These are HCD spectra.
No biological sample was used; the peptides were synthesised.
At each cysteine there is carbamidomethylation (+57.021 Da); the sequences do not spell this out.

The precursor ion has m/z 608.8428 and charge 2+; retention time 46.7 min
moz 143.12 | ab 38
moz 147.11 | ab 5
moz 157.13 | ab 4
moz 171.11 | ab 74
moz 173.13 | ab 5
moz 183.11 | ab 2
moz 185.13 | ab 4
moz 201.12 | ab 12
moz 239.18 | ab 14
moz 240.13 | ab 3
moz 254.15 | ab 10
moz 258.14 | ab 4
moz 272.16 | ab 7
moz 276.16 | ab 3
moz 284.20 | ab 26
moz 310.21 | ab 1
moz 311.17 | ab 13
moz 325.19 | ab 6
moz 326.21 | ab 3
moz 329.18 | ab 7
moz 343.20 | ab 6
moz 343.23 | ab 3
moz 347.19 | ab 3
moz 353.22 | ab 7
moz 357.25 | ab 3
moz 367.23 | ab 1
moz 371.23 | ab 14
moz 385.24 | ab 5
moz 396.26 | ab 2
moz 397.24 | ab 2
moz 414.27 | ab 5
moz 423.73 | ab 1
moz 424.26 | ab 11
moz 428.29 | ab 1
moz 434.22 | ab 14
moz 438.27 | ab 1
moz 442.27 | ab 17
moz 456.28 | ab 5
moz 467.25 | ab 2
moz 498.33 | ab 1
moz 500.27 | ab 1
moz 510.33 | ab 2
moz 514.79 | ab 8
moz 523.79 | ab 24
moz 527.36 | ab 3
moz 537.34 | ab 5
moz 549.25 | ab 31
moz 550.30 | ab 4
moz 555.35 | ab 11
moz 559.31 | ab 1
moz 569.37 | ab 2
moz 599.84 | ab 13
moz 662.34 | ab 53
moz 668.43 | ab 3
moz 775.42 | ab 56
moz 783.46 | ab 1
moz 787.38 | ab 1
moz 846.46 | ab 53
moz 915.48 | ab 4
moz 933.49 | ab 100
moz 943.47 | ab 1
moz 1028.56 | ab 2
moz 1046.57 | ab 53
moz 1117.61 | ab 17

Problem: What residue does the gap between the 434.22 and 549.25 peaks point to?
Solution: Spacing 115.03 -> aspartate (D), residue mass 115.03.

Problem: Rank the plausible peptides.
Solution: VALSALLDSAEK
Confidence: 0.99

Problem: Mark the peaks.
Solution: 933.49 -> y9, 171.11 -> b2, 775.42 -> y7, 662.34 -> y6, 846.46 -> y8, 1046.57 -> y10, 143.12 -> a2, 549.25 -> y5, 284.20 -> b3, 523.79 -> y10^2, 1117.61 -> y11, 442.27 -> b5, 434.22 -> y4, 371.23 -> b4, 599.84 -> prec-18^2, 201.12 -> int LS, 424.26 -> b5-18, 555.35 -> b6, 254.15 -> int ALS-18, 514.79 -> y10-18^2, 353.22 -> b4-18, 272.16 -> int ALS, 329.18 -> y3-18, 343.20 -> int ALSA, 173.13 -> int LS-28, 537.34 -> b6-18, 414.27 -> a5, 385.24 -> int LSAL, 147.11 -> y1, 550.30 -> y11-18^2, 258.14 -> y2-18, 915.48 -> y9-18, 157.13 -> int AL-28, 185.13 -> int AL, 276.16 -> y2, 347.19 -> y3, 527.36 -> a6, 668.43 -> b7, 343.23 -> a4, 1028.56 -> y10-18, 467.25 -> y9^2, 183.11 -> int LS-18, 423.73 -> y8^2, 559.31 -> y11^2, 783.46 -> b8

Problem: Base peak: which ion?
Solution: The peak at m/z 933.49 comes from y9, that is, the last 9 residues (SALLDSAEK), charge 1+.

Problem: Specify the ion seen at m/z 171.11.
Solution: m/z: 171.11 | Ion: b2 | Description: the first 2 residues (VA), charge 1+

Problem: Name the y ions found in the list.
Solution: y1, y2, y3, y4, y5, y6, y7, y8, y9, y10 and y11.

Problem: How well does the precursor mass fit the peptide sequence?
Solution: Calc. m/z 608.8428, error 0.0 ppm.